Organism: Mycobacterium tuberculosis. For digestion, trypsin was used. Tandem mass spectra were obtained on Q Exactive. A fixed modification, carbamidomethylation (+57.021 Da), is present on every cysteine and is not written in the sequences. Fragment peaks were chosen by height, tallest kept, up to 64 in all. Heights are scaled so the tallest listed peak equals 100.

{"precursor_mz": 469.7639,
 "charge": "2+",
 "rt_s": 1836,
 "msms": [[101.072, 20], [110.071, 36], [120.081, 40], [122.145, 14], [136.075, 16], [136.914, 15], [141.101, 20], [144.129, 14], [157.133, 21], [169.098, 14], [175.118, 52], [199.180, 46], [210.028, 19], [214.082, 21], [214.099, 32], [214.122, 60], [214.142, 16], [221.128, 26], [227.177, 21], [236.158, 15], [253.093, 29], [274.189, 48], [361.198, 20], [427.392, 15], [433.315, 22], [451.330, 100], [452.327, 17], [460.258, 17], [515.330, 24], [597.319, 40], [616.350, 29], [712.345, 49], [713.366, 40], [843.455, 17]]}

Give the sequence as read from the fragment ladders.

Precursor m/z = 469.7639, charge = 2+, neutral mass = 937.513 Da.

Series: y; read from: C-terminus; start: water plus a proton (19.018):
y1 175.118: +156.100 = R
y2 361.198: +186.080 = W
y3 460.258: +99.060 = V
y4 597.319: +137.061 = H
y5 712.345: +115.026 = D
Subtract the last y ion from the whole peptide (MH+): 226.18 = perhaps L/I + L/I

Reading, N- to C-terminus: <226.18>DHVWR (unresolved stretches are given as masses).

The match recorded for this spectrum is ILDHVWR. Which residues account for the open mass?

226.18: IL, 226.168 by calculation
Peptide mass: 937.513 Da (calculated).

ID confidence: 0.99
Fragment matches: 110.071 (immonium H); 175.118 (y1+); 199.180 (a2+); 227.177 (b2+); 361.198 (y2+); 460.258 (y3+); 597.319 (y4+); 712.345 (y5+)